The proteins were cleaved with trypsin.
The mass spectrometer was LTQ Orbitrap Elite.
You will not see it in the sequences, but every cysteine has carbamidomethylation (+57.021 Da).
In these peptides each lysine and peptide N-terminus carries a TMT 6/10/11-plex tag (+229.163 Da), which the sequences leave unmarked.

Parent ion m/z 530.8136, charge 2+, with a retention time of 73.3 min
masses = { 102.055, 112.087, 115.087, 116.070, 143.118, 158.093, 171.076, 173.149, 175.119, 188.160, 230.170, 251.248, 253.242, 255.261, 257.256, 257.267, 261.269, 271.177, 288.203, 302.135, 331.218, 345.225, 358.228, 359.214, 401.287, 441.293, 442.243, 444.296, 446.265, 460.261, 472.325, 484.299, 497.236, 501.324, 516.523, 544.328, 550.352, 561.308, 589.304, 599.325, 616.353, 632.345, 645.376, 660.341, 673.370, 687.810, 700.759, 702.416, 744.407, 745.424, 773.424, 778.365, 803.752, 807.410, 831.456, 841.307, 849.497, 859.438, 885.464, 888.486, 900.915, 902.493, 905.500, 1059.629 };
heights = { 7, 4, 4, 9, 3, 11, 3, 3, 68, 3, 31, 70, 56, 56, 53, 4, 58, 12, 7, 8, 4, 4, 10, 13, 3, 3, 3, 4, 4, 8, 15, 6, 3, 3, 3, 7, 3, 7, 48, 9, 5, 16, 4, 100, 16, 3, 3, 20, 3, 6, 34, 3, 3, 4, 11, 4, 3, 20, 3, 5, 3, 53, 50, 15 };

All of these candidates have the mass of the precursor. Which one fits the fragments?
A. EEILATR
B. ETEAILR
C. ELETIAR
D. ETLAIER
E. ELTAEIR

B, ETEAILR. Ion types: b and y; matched: 3 for A, 10 for B, 3 for C, 4 for D and 5 for E.

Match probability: 98%
Peak labels:
660.341 b4
175.119 y1
589.304 b3
773.424 b5
230.170 tag ion
702.416 y6
632.345 a4
472.325 y4
359.214 b1
271.177 y2-NH3
158.093 y1-NH3
460.261 b2
302.135 int. TEA
102.055 imm. E
561.308 a3
288.203 y2
331.218 a1
112.087 imm. R-NH3
401.287 y3